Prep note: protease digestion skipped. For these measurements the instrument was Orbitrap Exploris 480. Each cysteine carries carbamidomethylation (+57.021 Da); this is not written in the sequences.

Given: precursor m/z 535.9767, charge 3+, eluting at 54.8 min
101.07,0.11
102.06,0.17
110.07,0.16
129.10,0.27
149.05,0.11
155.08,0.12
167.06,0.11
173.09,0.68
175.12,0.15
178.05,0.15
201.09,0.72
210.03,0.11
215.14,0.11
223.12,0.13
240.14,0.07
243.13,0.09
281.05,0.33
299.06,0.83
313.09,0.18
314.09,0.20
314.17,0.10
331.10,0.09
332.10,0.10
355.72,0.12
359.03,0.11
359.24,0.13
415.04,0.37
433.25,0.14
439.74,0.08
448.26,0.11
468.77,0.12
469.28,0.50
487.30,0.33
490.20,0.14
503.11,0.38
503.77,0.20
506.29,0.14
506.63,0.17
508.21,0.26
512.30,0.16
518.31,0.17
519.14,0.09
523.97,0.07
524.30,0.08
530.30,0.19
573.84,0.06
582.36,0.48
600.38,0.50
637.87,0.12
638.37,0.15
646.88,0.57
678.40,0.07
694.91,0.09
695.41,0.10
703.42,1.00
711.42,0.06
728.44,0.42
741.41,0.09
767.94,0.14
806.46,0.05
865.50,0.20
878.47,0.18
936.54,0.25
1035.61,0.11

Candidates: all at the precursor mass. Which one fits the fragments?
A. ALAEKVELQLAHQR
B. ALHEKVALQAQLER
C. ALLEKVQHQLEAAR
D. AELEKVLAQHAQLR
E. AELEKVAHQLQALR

The answer is E, AELEKVAHQLQALR.

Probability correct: 99%
Fragment assignments:
- 101.07: immonium Q
- 102.06: immonium E
- 110.07: immonium H
- 173.09: a(2)
- 175.12: y(1)
- 201.09: b(2)
- 215.14: int. EL-28
- 243.13: int. EL
- 314.17: b(3)
- 359.24: y(3)
- 433.25: y(7)^2
- 439.74: b(8)^2
- 468.77: y(8)^2
- 469.28: y(12)^3
- 487.30: y(4)
- 503.77: b(9)^2
- 512.30: y(13)^3
- 518.31: y(9)^2
- 530.30: precursor-17^3
- 573.84: y(10)-17^2
- 582.36: y(10)^2
- 600.38: y(5)
- 637.87: y(11)-18^2
- 638.37: y(11)-17^2
- 646.88: y(11)^2
- 694.91: y(12)-17^2
- 695.41: y(12)-17^2 iso1
- 703.42: y(12)^2
- 711.42: y(6)-17
- 728.44: y(6)
- 741.41: b(7)
- 767.94: y(13)^2
- 865.50: y(7)
- 878.47: b(8)
- 936.54: y(8)
- 1035.61: y(9)